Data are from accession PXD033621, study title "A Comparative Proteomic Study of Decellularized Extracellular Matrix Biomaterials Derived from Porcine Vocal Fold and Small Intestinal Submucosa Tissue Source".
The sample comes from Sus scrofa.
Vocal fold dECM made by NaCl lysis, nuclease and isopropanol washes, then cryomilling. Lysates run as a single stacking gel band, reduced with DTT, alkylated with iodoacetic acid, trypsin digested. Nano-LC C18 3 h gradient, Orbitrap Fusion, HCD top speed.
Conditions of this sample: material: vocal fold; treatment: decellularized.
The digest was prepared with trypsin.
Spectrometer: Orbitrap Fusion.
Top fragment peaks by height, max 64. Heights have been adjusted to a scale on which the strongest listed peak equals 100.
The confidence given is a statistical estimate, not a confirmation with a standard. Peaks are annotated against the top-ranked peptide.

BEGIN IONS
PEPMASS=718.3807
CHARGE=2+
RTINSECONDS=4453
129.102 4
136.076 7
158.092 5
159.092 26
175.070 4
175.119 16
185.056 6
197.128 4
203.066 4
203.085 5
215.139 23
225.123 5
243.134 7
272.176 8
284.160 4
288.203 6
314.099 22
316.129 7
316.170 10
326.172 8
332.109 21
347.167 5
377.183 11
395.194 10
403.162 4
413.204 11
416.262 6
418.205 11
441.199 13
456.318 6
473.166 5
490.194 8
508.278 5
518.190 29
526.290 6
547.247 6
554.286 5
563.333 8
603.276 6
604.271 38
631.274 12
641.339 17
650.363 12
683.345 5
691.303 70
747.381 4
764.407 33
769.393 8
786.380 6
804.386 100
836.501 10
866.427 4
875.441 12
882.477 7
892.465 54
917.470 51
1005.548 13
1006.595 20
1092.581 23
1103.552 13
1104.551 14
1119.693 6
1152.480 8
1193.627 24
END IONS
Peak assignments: 158.092 (y1-NH3); 175.119 (y1); 215.139 (a2); 225.123 (b2-H2O); 243.134 (b2); 288.203 (y2); 326.172 (b3-H2O); 413.204 (b4-H2O); 416.262 (y3); 526.290 (b5-H2O); 563.333 (y4); 650.363 (y5); 747.381 (y6-NH3); 764.407 (y6); 875.441 (y7-NH3); 892.465 (y7); 1005.548 (y8); 1092.581 (y9); 1193.627 (y10)
Peptide call: EITSLQNSFQLR
P(correct): 99%
Also possible: n/a
Mods: none | Elemental formula: C62H102N18O21 | Monoisotopic mass: 1434.7467 Da | Error: +0.1 ppm | Explained intensity: 30% | Bond coverage: 10 of 11 | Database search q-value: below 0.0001 | Observed mass: 1434.747 Da | Order taken from the database: E1-I2
Likely also present: DSEWILSGEAGDR [z=2] - 203.066 (b2); 332.109 (b3); 347.167 (y3); 418.205 (y4); 518.190 (b4); 547.247 (y5); 604.271 (y6); 631.274 (b5); 691.303 (y7); 804.386 (y8); 917.470 (y9); 1103.552 (y10)